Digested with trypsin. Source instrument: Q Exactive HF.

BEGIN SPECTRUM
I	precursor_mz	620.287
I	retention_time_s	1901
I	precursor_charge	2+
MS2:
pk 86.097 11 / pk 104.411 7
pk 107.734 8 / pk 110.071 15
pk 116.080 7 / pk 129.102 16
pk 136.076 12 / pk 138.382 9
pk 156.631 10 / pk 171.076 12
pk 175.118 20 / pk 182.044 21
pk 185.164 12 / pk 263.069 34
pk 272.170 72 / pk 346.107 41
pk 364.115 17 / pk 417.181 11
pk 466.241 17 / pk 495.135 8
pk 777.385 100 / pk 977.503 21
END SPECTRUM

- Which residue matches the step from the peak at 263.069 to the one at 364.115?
  Gap 101.046: threonine (T), residue mass 101.048.

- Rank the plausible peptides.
  DM(+15.99)TVPVDYQR
Posterior probability: 0.99

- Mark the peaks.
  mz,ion
136.076,immonium Y
175.118,y1
263.069,b2
346.107,b3-H2O
364.115,b3
466.241,y3
777.385,y6
977.503,y8

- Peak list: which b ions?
  b2 and b3.